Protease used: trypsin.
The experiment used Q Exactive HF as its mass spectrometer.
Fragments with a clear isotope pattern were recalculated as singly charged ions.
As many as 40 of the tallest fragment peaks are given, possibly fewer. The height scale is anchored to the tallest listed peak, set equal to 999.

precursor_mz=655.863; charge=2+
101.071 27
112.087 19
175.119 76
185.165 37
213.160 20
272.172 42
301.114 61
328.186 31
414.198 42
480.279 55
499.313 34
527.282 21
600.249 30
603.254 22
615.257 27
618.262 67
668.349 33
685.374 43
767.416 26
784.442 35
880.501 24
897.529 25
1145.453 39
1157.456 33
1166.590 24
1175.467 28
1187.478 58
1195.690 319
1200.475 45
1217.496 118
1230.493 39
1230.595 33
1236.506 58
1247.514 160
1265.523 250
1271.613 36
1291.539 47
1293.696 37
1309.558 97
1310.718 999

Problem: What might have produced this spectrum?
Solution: DGQLLVGEPARR 0.99

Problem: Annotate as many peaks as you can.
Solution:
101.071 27 imm(Q)
112.087 19 imm(R-NH3)
175.119 76 y1
185.165 37 n/a
213.160 20 n/a
272.172 42 n/a
301.114 61 b3
328.186 31 n/a
414.198 42 b4
480.279 55 n/a
499.313 34 y4
527.282 21 b5
600.249 30 n/a
603.254 22 n/a
615.257 27 n/a
618.262 67 n/a
668.349 33 y6-NH3
685.374 43 y6
767.416 26 y7-NH3
784.442 35 y7
880.501 24 y8-NH3
897.529 25 y8
1145.453 39 n/a
1157.456 33 n/a
1166.590 24 n/a
1175.467 28 n/a
1187.478 58 n/a
1195.690 319 y11
1200.475 45 n/a
1217.496 118 n/a
1230.493 39 n/a
1230.595 33 n/a
1236.506 58 n/a
1247.514 160 n/a
1265.523 250 n/a
1271.613 36 n/a
1291.539 47 n/a
1293.696 37 n/a
1309.558 97 n/a
1310.718 999 precursor

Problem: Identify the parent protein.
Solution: Chaperone protein DnaK (dnaK, A0A2K5ANM8), residues 49 to 60.

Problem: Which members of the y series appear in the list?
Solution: y1, y4, y6, y7, y8 and y11.

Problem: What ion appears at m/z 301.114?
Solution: m/z 301.114 is due to b3, that is, the first 3 residues (DGQ), charge 1+.

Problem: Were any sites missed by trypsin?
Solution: The sequence shows 1: after R11.